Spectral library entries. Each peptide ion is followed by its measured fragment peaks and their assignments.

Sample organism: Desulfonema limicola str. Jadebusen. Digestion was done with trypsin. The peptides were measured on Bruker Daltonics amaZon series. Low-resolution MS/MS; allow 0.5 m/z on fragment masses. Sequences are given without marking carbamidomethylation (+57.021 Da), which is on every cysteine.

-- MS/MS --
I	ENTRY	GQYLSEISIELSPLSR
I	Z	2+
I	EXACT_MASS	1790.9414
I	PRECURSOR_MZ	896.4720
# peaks
	344.61=4
	436.21=5
	462.41=4 (b4)
	472.46=100 (y4)
	554.45=11
	559.50=56 (y5)
	603.81=5
	648.69=13
	672.51=38 (y6)
	696.48=9
	707.21=7
	755.22=5
	765.61=7
	770.44=9
	791.55=10 (b7)
	801.59=33 (y7)
	821.87=8
	824.42=8
	843.01=4
	855.21=9
	866.02=7
	876.22=4
	878.62=20 (b8)
	884.41=5
	887.04=60 (parent-H2O++)
	914.58=11 (y8)
	918.41=4
	947.62=4
	960.81=7
	973.66=22 (b9-H2O)
	975.58=7
	983.21=11
	991.59=27 (b9)
	1001.72=34 (y9)
	1018.01=5
	1043.81=6
	1050.63=5
	1059.61=10
	1078.01=4
	1114.66=5 (y10)
	1145.01=7
	1147.81=6
	1168.21=12
	1185.41=6
	1214.69=15
	1220.21=7
	1254.97=4
	1257.74=6
	1302.88=15 (b12-H2O)
	1303.81=9
	1320.21=5
	1320.91=34 (b12)
	1321.89=15 (b12 13C)
	1330.89=6 (y12)
	1368.81=7
	1428.61=7
	1529.01=7
	1553.98=4
	1626.61=5
	1762.75=13
	2240.44=12
	2256.54=4
	2466.80=55
	2658.81=81
ID confidence: secure

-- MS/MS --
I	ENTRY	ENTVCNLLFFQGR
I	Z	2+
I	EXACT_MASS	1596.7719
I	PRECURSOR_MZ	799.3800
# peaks
	232.17=46 (y2)
	360.26=54 (y3)
	426.40=31
	460.24=22
	482.54=33
	505.41=26
	507.39=90 (y4)
	519.34=34
	568.81=19
	587.23=30 (b5-NH3)
	595.27=24
	604.41=26 (b5)
	618.21=31
	654.44=97 (y5)
	656.38=60
	670.01=22
	700.43=20 (b6-H2O)
	710.42=24
	724.41=27
	726.41=25
	743.50=64
	746.65=25
	767.45=93 (y6)
	777.67=24
	781.81=47
	786.61=51
	790.74=100 (parent-H2O++)
	791.49=95
	813.40=63 (b7-H2O)
	829.72=20
	831.62=21 (b7)
	834.12=33
	852.41=19
	854.44=43
	855.86=34
	858.61=30
	881.61=49
	883.61=55
	887.65=57
	889.44=46
	909.35=62
	923.66=40
	926.48=75 (b8-H2O)
	940.60=22
	944.41=19 (b8)
	947.41=22
	960.82=35
	964.01=22
	990.61=19
	994.47=43 (y8)
	1003.79=27
	1048.81=36
	1059.21=43
	1074.30=37
	1154.78=40 (y9)
	1156.22=18
	1238.84=32 (b10)
	1366.84=35 (b11)
	1451.21=47
	1597.72=62
	1692.21=21
	1815.88=21
	1941.01=26
	2442.60=27
ID confidence: secure

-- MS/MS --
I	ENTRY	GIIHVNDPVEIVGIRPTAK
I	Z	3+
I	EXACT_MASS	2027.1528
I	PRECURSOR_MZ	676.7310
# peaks
	150.01=7
	214.81=7
	251.01=9
	350.41=10
	416.52=6 (y4)
	421.40=14 (b4)
	423.21=6
	440.41=5
	451.41=5
	465.21=7
	477.84=7 (y9++)
	492.82=5
	520.47=29 (b5)
	523.60=12
	537.78=13 (b10++)
	540.41=6
	542.41=6 (y10++)
	566.84=9
	569.57=9
	570.85=7 (b16+++)
	572.42=22 (y5)
	576.56=13 (y16-H2O+++)
	582.55=78 (y16+++)
	594.89=7
	595.49=12
	616.33=7
	620.71=33
	634.51=12 (b6)
	640.25=91 (y12++)
	644.01=20 (b12++)
	658.30=10
	664.40=18
	668.09=6
	670.97=35 (parent-H2O+++)
	697.85=6
	698.32=7 (y13++)
	744.62=19
	746.47=9
	748.61=14
	749.57=22 (b7)
	754.83=100 (y14++)
	760.42=6
	764.40=6
	780.01=7
	785.44=7
	791.21=5
	796.01=9
	804.63=97 (y15++)
	808.02=8
	818.21=9
	854.78=5
	879.02=6
	890.41=5
	906.01=8 (b17++)
	930.07=10
	945.74=7 (b9)
	1083.73=6 (y10)
	1187.78=10 (b11)
	1244.62=6
	1484.20=21
	1727.19=10
	1745.04=41 (y16)
	1882.07=12 (b18)
	1901.04=9
ID confidence: secure

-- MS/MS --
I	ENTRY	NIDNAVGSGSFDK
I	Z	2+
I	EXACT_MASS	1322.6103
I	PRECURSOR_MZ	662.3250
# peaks
	139.82=4
	200.12=14 (a2)
	228.01=30 (b2)
	262.12=4 (y2)
	343.24=4 (b3)
	390.27=3
	402.21=4
	421.01=6
	450.13=4
	457.22=16 (b4)
	483.35=3
	493.81=3
	495.01=6
	511.22=19 (b5-NH3)
	514.61=6
	526.81=9
	528.31=20 (b5)
	541.34=3
	553.45=22 (y5)
	555.81=3
	561.07=8
	564.61=4
	569.39=50
	572.01=4
	586.21=5
	601.24=16
	605.41=6 (y12++)
	610.39=17 (b6-NH3)
	617.23=10
	625.61=8
	627.38=53 (b6)
	631.25=4
	635.49=10
	640.37=21 (y6)
	642.33=7
	650.53=4
	653.40=67 (parent-H2O++)
	679.36=18 (y7-H2O)
	683.49=4
	697.47=100 (y7)
	714.61=5
	718.41=3
	744.41=4
	772.21=3
	796.50=41 (y8)
	828.66=3
	867.40=20 (y9)
	933.41=3
	935.81=4
	977.61=4
	981.66=8 (y10)
	991.60=13
	1046.61=5
	1053.01=4
	1096.72=32 (y11)
	1097.74=12 (y11 13C)
	1137.61=3
	1177.01=3
	1177.62=9 (b12)
	1185.64=17
	1214.62=6
	1217.94=3
	1220.81=6
	1306.78=46
ID confidence: secure